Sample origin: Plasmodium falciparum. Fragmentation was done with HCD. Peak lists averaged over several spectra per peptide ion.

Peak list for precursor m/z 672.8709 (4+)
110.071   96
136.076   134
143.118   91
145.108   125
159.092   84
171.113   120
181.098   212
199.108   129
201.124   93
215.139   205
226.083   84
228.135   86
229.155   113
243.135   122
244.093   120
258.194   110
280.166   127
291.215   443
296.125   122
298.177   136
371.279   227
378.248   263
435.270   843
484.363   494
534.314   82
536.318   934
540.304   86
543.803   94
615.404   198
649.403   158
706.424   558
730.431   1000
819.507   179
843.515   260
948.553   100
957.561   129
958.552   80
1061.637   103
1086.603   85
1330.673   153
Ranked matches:
1) (+144.10)-ILLMDLNEEDPTVLELGITGSK(+144.10)	99%
Mods: an iTRAQ 4-plex tag on the N-terminus and an iTRAQ 4-plex tag on K22 | Molecular formula: C113[13C]6H202N26[15N]2O39S | Backbone bonds with an ion: 18 of 21 | Residues whose order the peaks leave open: E9-D10, P11-V13
Fragment matches: b5 (730.43) | y4 (536.32) | y3 (435.27) | y6 (706.42) | b3 (484.36) | y1 (291.22) | y2 (378.25) | b6 (843.52) | b2 (371.28) | internal PT-H2O (181.10) | internal IT (215.14) | b4 (615.40) | y7 (819.51) | y5 (649.40) | b10 (1330.67) | internal PTV (298.18) | internal PT (199.11) | b7 (957.56) | internal PTV-H2O (280.17) | whole tag (145.11) | internal LE (243.14) | internal LG (171.11) | internal NE (244.09) | b1 (258.19) | y9 (1061.64) | y8 (948.55) | internal TV (201.12) | internal LG-CO (143.12) | internal LN (228.14) | internal PTVLE (540.30) | b8 (1086.60) | internal NE-H2O (226.08) | b7 isotope (958.55)